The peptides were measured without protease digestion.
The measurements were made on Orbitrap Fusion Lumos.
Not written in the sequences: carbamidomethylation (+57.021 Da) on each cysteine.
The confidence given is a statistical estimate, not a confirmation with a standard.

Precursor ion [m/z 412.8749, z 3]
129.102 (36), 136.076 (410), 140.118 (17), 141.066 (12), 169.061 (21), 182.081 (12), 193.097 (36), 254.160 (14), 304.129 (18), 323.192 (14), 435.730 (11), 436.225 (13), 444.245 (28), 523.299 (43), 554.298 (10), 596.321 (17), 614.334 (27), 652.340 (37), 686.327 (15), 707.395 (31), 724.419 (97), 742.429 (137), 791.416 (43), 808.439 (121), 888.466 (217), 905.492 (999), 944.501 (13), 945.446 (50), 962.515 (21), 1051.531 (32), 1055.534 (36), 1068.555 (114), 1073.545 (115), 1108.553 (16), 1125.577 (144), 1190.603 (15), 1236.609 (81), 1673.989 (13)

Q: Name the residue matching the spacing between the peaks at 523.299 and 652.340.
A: Peak-to-peak difference 129.041; matches glutamate (E), residue mass 129.043.

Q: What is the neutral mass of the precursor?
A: 1235.603 Da = 3 × (m/z − 1.00728).

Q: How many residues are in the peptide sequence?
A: Its length is 10 residues.

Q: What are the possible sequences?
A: [Gln->pyro-Glu]-QGYPREGRKY, confident

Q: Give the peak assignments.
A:
Imm-Y	136.076
a2	141.066
b2	169.061
y1	182.081
PR internal	254.160
a3	304.129
y7-18(2+)	444.245
y4	523.299
PREGR internal	596.321
y5	652.340
PREGRK internal	724.419
y6-17	791.416
y6	808.439
y7-17	888.466
y7	905.492
y8-17	1051.531
b9	1055.534
y8	1068.555
y9-17	1108.553
y9	1125.577
precursor	1236.609

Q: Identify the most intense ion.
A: The signal at m/z 905.492 corresponds to y7, namely the last 7 residues (PREGRKY), charge 1+.

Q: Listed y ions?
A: y1, y4, y5, y6, y7, y8 and y9.

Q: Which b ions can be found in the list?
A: b2 and b9.

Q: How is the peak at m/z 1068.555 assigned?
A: The ion at m/z 1068.555 is y8, corresponding to the last 8 residues (YPREGRKY), charge 1+.